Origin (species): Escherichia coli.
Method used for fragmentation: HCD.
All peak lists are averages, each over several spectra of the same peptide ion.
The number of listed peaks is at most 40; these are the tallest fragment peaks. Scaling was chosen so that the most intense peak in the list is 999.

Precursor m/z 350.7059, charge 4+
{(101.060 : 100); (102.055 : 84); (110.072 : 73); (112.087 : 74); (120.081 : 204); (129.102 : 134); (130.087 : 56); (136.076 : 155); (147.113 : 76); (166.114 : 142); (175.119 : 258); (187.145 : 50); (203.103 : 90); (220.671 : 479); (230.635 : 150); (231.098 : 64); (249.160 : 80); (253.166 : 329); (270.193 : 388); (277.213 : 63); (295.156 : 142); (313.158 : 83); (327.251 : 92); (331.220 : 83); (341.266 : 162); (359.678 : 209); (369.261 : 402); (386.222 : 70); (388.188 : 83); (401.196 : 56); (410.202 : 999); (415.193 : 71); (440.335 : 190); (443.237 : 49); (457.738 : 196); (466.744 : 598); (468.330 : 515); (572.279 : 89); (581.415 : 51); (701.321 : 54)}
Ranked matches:
#1 LRVVLTEEERR, very strong, 99%
Modified residues: none
Chemical formula: C59H106N20O19
Calculated mass: 1398.7943 Da
Bond coverage: 9 of 10
From protein: N-succinylarginine dihydrolase (astB, P76216)
Location: 368-378
Protein's organism: Escherichia coli
Marked peaks:
mz,ion
102.06,E immonium
112.09,R-NH3 immonium
166.11,y2²⁺
175.12,y1
203.10,TE-CO internal
230.64,y3²⁺
231.10,TE internal
253.17,b2-NH3
270.19,b2
295.16,y4²⁺
331.22,y2
341.27,a3
359.68,y5²⁺
369.26,b3
401.20,y6-H2O²⁺
410.20,y6²⁺
415.19,EER internal
440.34,a4
443.24,y3-NH3
457.74,y7-H2O²⁺
466.74,y7²⁺
468.33,b4
572.28,y4-NH3
581.42,b5
701.32,y5-NH3